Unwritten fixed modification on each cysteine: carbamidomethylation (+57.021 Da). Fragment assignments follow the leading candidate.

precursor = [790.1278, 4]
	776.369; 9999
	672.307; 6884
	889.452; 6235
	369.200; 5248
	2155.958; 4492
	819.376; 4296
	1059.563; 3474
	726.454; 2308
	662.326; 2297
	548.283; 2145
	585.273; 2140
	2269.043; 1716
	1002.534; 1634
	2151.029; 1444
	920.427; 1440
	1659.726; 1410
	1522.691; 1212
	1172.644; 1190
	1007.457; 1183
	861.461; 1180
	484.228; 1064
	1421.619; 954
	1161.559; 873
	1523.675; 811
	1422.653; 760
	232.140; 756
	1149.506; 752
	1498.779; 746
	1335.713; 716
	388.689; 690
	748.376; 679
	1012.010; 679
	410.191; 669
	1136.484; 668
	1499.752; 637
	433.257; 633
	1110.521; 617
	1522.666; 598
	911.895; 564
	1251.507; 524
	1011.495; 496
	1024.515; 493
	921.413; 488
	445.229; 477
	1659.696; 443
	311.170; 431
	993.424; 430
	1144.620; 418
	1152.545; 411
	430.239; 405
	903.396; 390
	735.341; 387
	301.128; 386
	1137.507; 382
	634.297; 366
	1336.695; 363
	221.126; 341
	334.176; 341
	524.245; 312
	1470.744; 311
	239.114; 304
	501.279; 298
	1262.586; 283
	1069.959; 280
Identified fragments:
  232.140 y2 +GR
  369.200 y3 +H
  484.228 y4 +D
  585.273 y5 +T
  672.307 y6 +S
  819.376 y7 +F
  410.191 y7^2
  920.427 y8 +T
  1007.457 y9 +S
  1136.484 y10 +E
  1251.507 y11 +D
  1421.619 y13 +GL
  1522.666 y14 +T
  1659.726 y15 +H
  911.895 y16^2 +Y
  993.424 y17^2 +Y
  2155.958 y19 +GL
  2269.043 y20 +L
  433.257 b3 +RYI
  548.283 b4 +D
  662.326 b5 +N
  776.369 b6 +N
  388.689 b6^2
  889.452 b7 +L
  445.229 b7^2
  1002.534 b8 +L
  1059.563 b9 +G
  1172.644 b10 +L
  1335.713 b11 +Y
  1498.779 b12 +Y
  1011.495 b17^2
  2151.029 b18 +E
  903.396 y8-17
  1069.959 y19-17^2
  1110.521 b19-18^2
  1161.559 b20-17^2
  748.376 a6
  861.461 a7
  239.114 HT internal
  301.128 YH internal
  334.176 GLY internal
  1523.675 y14 isotope
Likeliest peptide: RYIDNNLLGLYYHTGLDESTFSTDHGR (very strong)
Modifications: none; Intensity explained: 85%; Bonds covered: 22 of 26; Organism: Sordaria macrospora; Neutral mass: 3156.482 Da; Stretches of unproven order: R1-I3, G15-L16, G26-R27

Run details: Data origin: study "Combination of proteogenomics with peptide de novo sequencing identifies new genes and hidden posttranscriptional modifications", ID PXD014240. Organism: Sordaria macrospora. Conditions of this sample: strain: R19027 (wild type); genotype: wild type; genome: PRJNA391581; material: mycelium; time: 7 days; medium: BMM liquid medium; method: trypsin digestion, pH 8. Digestion of the proteins employed trypsin.